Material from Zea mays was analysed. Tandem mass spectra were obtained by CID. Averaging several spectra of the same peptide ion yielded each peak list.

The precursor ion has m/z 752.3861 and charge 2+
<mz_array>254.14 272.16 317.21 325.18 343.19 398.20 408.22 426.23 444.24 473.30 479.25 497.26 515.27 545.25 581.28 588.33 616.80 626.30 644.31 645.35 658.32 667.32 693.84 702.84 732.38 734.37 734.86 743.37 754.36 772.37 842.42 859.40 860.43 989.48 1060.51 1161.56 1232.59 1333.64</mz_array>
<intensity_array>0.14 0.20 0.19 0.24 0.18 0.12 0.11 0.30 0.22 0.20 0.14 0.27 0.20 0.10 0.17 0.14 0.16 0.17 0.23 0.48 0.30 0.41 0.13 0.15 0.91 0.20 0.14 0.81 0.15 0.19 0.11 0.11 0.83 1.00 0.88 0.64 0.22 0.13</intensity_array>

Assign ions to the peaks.
y3 317.21
y5 473.30
y6 588.33
y7 645.35
y8 732.38
y9 860.43
y10 989.48
y11 1060.51
y12 1161.56
y12++ 581.28
y13 1232.59
y13++ 616.80
y14 1333.64
y14++ 667.32
y15++ 702.84
b3 272.16
b4 343.19
b5 444.24
b6 515.27
b7 644.31
b8 772.37
b9 859.40
y9-H2O 842.42
y14-H2O++ 658.32
y15-H2O++ 693.84
b3-H2O 254.14
b4-H2O 325.18
b5-H2O 426.23
b6-H2O 497.26
b7-H2O 626.30
b8-H2O 754.36
precursor-H2O++ 743.37

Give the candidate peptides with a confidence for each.
VATATAEQSGDGVVAK - 99%